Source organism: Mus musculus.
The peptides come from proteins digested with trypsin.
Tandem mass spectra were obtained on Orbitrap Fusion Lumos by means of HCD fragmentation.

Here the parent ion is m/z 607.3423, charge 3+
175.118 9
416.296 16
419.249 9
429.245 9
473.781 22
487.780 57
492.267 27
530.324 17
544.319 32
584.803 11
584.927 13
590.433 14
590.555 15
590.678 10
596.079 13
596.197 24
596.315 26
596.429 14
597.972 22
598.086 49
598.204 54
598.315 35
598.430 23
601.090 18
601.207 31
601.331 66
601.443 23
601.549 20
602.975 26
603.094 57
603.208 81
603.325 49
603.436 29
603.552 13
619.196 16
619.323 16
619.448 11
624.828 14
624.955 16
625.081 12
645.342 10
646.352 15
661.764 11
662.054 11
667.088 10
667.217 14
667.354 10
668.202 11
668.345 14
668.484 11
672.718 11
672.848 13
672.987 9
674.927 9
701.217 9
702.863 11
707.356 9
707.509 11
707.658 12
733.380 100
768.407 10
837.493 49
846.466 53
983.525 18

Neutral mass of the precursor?
Mass (neutral) 1819.005 Da, computed as (m/z − 1.00728) × 3.

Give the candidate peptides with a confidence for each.
RKPLNIDHLSDDKLR (0.99)

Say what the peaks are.
175.118 [y1], 416.296 [y3], 419.249 [b7^2], 487.780 [b8^2], 492.267 [y8^2], 544.319 [b9^2], 601.331 [p-H2O^3], 645.342 [b11^2], 646.352 [y5], 702.863 [b12^2], 733.380 [y6], 768.407 [y13^2], 837.493 [b7], 846.466 [y7], 983.525 [y8]

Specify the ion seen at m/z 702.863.
The identity of the m/z 702.863 peak is b12^2: the first 12 residues (RKPLNIDHLSDD), charge 2+.

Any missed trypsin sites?
After R1 and K13; 2 in total.

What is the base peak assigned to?
The identity of the m/z 733.380 peak is y6: the last 6 residues (SDDKLR), charge 1+.